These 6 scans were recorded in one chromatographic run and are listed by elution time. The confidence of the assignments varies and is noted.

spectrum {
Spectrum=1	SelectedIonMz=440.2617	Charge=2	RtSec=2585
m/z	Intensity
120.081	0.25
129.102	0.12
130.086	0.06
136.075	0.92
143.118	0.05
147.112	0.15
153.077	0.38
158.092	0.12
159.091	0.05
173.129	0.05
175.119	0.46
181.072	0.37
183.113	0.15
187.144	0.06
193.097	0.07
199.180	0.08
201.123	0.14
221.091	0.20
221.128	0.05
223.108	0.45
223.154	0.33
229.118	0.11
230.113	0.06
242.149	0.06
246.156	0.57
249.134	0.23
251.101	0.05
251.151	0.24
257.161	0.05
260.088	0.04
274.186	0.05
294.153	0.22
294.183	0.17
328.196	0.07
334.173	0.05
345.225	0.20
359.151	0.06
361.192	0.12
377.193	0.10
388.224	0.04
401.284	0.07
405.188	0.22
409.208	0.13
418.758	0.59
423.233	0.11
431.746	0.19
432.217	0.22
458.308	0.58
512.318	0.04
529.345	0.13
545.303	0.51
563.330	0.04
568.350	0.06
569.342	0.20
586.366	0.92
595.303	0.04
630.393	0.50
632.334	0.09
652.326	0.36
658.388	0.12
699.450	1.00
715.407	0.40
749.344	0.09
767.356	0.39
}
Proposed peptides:
1) (+43.01)-HLQLAVR (prob. 90%)
Molecular formula: C38H66N14O10 | Calculated monoisotopic mass: 878.5086 Da | Precursor error: +0.2 ppm | Share of listed intensity explained: 36% | Cleavages seen: 6 of 6
Labelled peaks: y6 = 699.450, y5 = 586.366, y4 = 458.308, y1 = 175.119, a1 = 153.077, b1 = 181.072, b2 = 294.153, b3-17 = 405.188, y5-17 = 569.342, y3 = 345.225, precursor-17^2 = 431.746, y1-17 = 158.092, y3-17 = 328.196, y2-17 = 257.161, y2 = 274.186

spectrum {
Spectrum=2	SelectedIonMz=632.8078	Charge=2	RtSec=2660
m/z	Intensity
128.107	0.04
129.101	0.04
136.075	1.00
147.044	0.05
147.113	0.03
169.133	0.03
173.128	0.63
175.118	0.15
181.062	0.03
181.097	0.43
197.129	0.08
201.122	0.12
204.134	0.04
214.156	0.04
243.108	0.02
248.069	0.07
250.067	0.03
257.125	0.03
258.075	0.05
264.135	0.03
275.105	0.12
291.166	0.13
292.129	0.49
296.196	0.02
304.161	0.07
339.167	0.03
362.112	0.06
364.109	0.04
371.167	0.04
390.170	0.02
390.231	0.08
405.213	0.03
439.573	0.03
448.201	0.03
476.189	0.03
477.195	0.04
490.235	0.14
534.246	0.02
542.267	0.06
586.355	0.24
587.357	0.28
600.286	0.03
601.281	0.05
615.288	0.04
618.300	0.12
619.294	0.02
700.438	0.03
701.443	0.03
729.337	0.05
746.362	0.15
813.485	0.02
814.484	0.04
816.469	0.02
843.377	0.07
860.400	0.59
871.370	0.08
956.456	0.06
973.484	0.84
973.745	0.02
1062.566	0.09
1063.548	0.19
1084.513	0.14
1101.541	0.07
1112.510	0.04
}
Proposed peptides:
1) YQINQQWER (prob. 99%)
Molecular formula: C56H81N17O17 | Calculated monoisotopic mass: 1263.5996 Da | Precursor error: +1.1 ppm | Share of listed intensity explained: 56% | Cleavages seen: 8 of 8 | Peptide ends: one end was not made by the enzyme
Labelled peaks: imm Y = 136.075, y7 = 973.484, y6 = 860.400, b2 = 292.129, y1 = 175.118, y5 = 746.362, y8-17 = 1084.513, y3 = 490.235, y4 = 618.300, b2-17 = 275.105, y2 = 304.161, y6-17 = 843.377, y8 = 1101.541, y8-18^2 = 542.267, y7-17 = 956.456, y5-17 = 729.337, int. NQQ = 371.167, a2 = 264.135, b3 = 405.213, y4-18 = 600.286, int. QQ = 257.125, int. NQ = 243.108

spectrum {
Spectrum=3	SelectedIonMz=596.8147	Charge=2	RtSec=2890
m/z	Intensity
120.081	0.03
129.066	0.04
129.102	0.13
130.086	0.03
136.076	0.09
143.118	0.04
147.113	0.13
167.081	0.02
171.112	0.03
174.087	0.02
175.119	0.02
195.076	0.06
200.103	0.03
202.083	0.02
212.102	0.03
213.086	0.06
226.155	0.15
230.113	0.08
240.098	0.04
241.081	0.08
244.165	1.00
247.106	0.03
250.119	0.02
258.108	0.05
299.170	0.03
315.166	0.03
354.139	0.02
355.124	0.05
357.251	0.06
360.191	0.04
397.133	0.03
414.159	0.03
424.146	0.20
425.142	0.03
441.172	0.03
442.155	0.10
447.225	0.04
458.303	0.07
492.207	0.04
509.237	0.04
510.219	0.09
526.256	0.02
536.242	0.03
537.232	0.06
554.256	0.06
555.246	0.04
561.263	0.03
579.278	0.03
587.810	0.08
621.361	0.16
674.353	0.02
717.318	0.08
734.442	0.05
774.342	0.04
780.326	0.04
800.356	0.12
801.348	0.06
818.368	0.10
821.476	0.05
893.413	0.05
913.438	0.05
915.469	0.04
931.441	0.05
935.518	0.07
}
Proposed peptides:
1) QENSLYTIPK (prob. 99%)
Molecular formula: C53H85N13O18 | Calculated monoisotopic mass: 1191.6136 Da | Precursor error: +1.1 ppm | Share of listed intensity explained: 63% | Cleavages seen: 7 of 9 | Peptide ends: one end was not made by the enzyme
Labelled peaks: y2 = 244.165, y5 = 621.361, y2-18 = 226.155, y1 = 147.113, y1-18 = 129.102, b7-18 = 818.368, b4-17 = 442.155, imm Y = 136.076, a2 = 230.113, b2-17 = 241.081, b6-18 = 717.318, precursor-18^2 = 587.810, y8 = 935.518, b5-18 = 554.256, y3 = 357.251, y6 = 734.442, b2 = 258.108, b3-17 = 355.124, y7 = 821.476, b2-18 = 240.098, b5-17 = 555.246, y1-17 = 130.086, int. NSL = 315.166, b4-18 = 441.172, b3-18 = 354.139, int. NS = 202.083, int. NS-28 = 174.087

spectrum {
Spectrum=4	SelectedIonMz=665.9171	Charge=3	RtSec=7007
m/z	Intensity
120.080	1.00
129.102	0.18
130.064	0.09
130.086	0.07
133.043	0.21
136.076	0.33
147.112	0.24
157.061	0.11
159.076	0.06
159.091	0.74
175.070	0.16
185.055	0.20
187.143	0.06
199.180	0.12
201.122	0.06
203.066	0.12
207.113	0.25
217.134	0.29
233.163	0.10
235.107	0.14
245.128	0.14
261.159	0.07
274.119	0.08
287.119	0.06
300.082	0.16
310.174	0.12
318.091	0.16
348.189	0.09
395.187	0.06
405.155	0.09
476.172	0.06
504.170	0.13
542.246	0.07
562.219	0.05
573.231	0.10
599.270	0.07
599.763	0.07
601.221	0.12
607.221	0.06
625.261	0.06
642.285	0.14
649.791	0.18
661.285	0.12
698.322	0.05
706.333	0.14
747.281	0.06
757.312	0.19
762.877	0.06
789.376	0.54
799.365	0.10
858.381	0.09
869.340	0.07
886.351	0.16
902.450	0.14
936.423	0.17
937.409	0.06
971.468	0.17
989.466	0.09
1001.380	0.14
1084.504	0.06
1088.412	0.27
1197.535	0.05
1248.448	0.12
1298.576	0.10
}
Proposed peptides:
1) DSDWPFC(+57.02)SDEDW(+31.99)NYK (prob. 90%)
Molecular formula: C87H110N20O33S | Calculated monoisotopic mass: 1994.7265 Da | Precursor error: +1.5 ppm | Share of listed intensity explained: 59% | Cleavages seen: 12 of 14
Labelled peaks: imm F = 120.080, imm W = 159.091, imm Y = 136.076, int. PF-28 = 217.134, y8 = 1088.412, y1 = 147.112, imm C(cam) = 133.043, b2-18 = 185.055, y5 = 757.312, y1-18 = 129.102, b3-18 = 300.082, a2 = 175.070, b3 = 318.091, y6 = 886.351, y7 = 1001.380, y4 = 642.285, int. PF = 245.128, b4 = 504.170, b5 = 601.221, y9 = 1248.448, y2 = 310.174, b2 = 203.066, a5 = 573.231, int. PFC(+57.02) = 405.155, y1-17 = 130.086, a4 = 476.172, y4-17 = 625.261

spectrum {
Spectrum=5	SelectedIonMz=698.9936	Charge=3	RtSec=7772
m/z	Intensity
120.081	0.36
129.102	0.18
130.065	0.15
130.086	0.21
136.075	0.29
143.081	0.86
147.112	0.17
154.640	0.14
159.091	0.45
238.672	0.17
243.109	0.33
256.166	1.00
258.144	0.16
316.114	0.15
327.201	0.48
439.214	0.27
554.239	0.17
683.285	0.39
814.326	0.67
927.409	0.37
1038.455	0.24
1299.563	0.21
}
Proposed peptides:
1) (+43.01)-VLAVNQENEQLMEDYEK (prob. 85%)
Molecular formula: C88H139N23O34S | Calculated monoisotopic mass: 2093.9575 Da | Precursor error: +0.7 ppm | Share of listed intensity explained: 75% | Cleavages seen: 9 of 16
Labelled peaks: b2 = 256.166, b1 = 143.081, y6 = 814.326, b3 = 327.201, y5 = 683.285, y7 = 927.409, int. NQ = 243.109, imm Y = 136.075, y3 = 439.214, y1-17 = 130.086, y1-18 = 129.102, y1 = 147.112, y4 = 554.239, y2-18 = 258.144

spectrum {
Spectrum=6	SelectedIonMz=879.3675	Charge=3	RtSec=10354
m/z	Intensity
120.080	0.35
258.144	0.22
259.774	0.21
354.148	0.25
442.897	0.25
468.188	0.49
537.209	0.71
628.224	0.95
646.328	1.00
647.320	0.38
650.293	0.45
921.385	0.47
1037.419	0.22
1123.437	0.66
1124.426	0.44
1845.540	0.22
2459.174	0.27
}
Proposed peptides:
1) C(+39.99)PINC(+57.02)LLGDFGPWSDC(+57.02)DPC(+57.02)IEK (prob. 40%)
Labelled peaks: y5 = 646.328, b5 = 628.224, y9 = 1123.437, b4 = 468.188, y7 = 921.385, imm F = 120.080, b3 = 354.148, y2-18 = 258.144

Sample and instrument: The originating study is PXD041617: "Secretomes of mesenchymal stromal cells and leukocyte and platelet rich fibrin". The sample material stems from Homo sapiens. The sample: material: L-PRF conditioned medium; extract: conditioned medium, 3 kDa ultrafiltration. The protease here was trypsin. Fragmentation: HCD; instrument: LTQ Orbitrap Elite.